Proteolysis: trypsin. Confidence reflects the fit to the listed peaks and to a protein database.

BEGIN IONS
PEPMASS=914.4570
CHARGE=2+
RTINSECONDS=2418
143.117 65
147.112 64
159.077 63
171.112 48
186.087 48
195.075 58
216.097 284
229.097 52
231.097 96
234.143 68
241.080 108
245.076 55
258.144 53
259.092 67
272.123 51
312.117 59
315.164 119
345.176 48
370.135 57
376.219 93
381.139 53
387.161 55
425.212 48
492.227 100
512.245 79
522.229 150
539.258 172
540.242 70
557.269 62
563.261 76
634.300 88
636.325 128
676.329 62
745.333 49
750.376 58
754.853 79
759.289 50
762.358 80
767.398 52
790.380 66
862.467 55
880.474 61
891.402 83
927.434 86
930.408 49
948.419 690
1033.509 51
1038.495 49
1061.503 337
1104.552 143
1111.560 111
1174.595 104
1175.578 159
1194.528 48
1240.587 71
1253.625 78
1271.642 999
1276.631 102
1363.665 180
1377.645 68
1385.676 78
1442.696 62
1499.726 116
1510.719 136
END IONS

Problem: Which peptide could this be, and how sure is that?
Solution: GLGTGGNPLLGEQAAEESK
Confidence: firm

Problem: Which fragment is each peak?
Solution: 143.117 a2; 147.112 y1; 159.077 internal GT; 171.112 b2; 216.097 internal GTG; 231.097 internal EE-CO; 234.143 y2; 241.080 internal EE-H2O; 259.092 internal EE; 272.123 internal AAE; 345.176 y3-H2O; 425.212 b6-H2O; 492.227 y4; 539.258 b7-H2O; 540.242 b7-NH3; 557.269 b7; 563.261 y5; 634.300 y6; 636.325 y12^2; 745.333 y7-NH3; 750.376 y15^2; 762.358 y7; 767.398 b9; 862.467 b10-H2O; 880.474 b10; 891.402 y8; 930.408 y9-H2O; 948.419 y9; 1061.503 y10; 1174.595 y11; 1253.625 y12-H2O; 1271.642 y12; 1385.676 y13; 1442.696 y14; 1499.726 y15

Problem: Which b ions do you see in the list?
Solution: b2, b7, b9 and b10.

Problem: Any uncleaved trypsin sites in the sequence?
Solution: No, none.